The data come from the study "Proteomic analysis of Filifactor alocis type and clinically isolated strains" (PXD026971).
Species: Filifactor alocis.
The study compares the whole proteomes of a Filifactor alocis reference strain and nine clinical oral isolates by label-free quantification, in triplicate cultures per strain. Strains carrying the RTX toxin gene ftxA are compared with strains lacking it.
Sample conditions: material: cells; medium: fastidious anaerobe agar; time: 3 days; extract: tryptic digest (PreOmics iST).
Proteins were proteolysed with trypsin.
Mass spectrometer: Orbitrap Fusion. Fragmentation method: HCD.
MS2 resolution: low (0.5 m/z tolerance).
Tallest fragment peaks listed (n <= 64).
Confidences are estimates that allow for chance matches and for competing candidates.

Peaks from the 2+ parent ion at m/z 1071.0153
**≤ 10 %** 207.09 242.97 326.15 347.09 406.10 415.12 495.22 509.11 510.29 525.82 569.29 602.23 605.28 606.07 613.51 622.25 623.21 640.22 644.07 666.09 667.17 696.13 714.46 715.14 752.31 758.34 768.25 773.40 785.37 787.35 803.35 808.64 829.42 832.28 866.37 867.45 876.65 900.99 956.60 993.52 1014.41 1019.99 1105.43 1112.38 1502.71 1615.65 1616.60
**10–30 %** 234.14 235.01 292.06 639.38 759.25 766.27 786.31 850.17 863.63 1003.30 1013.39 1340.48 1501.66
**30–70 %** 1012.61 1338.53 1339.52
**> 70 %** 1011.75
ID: SFYQNYPEVFNLEYISK
Estimated confidence: 0.99
Runners-up: none found
Monoisotopic mass: 2140.0153 Da
Protein match: Uncharacterized protein (HMPREF0389_00225, D6GRL9)
Organism: Filifactor alocis
Neutral mass: 2140.016 Da
Order not shown by the fragments: S1-F2, Y3-Q4, P7-E8, V9-F10, S16-K17
Assignments: 207.09 a2, 234.14 y2, 235.01 b2, 347.09 y3, 509.11 b4-NH3, 510.29 y4, 623.21 b5-NH3, 639.38 y5, 752.31 y6, 785.37 b6-H2O, 786.31 b6-NH3, 787.35 b6-NH3 13C, 803.35 b6, 863.63 y14-H2O^2, 866.37 y7, 1112.38 y9, 1338.53 y11, 1339.52 y11 13C, 1501.66 y12, 1615.65 y13, 1616.60 y13 13C